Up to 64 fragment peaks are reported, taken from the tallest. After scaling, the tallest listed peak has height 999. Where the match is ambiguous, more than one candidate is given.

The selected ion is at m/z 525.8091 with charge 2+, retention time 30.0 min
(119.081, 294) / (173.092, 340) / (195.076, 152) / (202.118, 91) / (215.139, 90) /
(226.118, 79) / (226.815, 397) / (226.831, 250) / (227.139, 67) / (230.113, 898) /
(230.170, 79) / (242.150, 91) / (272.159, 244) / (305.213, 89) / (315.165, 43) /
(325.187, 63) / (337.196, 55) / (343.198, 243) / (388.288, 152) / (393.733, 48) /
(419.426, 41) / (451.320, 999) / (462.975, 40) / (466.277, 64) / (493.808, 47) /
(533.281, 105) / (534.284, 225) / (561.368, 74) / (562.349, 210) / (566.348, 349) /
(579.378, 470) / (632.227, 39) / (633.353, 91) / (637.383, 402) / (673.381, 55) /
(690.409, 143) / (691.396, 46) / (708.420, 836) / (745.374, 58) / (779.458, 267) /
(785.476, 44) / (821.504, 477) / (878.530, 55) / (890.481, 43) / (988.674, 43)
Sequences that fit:
- TAVAAADK(+304.21) 99%
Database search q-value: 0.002
Organism: Bdellovibrio bacteriovorus
Precursor neutral mass: 1049.604 Da
Order not fixed by the main ion series: T1-A2
Fragment annotation:
y1: 451.320
y2: 566.348
y3: 637.383
y4: 708.420
y5: 779.458
y6: 878.530
b2: 173.092
b3: 272.159
b4: 343.198
y4-H2O: 690.409
y4-NH3: 691.396
y7-H2O++: 466.277
b4-H2O: 325.187
AVA internal: 242.150
cleaved tag: 305.213

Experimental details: Proteins were proteolysed with trypsin. The mass spectrometer was Orbitrap Fusion Lumos.